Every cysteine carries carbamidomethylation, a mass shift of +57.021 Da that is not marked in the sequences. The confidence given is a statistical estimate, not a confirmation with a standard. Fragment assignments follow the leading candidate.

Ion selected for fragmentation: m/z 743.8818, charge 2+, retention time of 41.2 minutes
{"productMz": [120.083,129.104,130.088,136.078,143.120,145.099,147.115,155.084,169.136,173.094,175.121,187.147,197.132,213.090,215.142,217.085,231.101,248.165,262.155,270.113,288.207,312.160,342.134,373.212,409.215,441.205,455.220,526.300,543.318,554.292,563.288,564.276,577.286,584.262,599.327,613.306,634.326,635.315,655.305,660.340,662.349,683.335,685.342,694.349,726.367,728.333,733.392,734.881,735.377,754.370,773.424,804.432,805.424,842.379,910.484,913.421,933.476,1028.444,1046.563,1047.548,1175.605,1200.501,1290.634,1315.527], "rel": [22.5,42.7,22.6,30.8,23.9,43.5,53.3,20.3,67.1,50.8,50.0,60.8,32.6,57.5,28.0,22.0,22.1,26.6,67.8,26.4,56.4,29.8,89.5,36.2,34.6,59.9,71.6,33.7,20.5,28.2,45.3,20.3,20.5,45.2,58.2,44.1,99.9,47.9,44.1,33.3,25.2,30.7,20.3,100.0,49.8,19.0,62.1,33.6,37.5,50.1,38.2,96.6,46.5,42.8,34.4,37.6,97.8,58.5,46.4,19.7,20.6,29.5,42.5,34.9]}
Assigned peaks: {"y1 +K": 147.115, "y2 +T": 248.165, "y5 +SNN": 563.288, "y6 +A": 634.326, "y7 +V": 733.392, "y8 +A": 804.432, "y9 +E": 933.476, "y10 +L": 1046.563, "y11 +E": 1175.605, "y12 +D": 1290.634, "y13++ +P": 694.349, "b2 +VP": 197.132, "b3 +D": 312.160, "b4 +E": 441.205, "b5 +L": 554.292, "b6 +E": 683.335, "b7 +A": 754.370, "y1-H2O": 129.104, "y1-NH3": 130.088, "y13-H2O++": 685.342, "a2": 169.136, "parent-H2O++": 734.881, "parent-NH3++": 735.377, "internal-PDE": 342.134, "internal-PDEL": 455.220, "internal-PDELE": 584.262, "internal-PDELEA": 655.305}
Ranking:
1. VPDELEAVASNNTK (0.99)
Mods: none | Formula: C62H103N17O25 | Calculated mass: 1485.7311 Da | Intensity explained: 51% | Bonds covered: 11 of 13 | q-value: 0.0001 | Protein match: Catabolite control protein A (ccpA, A0A1D2KYW2) | Species: Brochothrix thermosphacta | Stretches of unproven order: S10-N12

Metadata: Protease for the digest: trypsin. The measurements used Q Exactive HF-X as the mass spectrometer and HCD for fragmentation.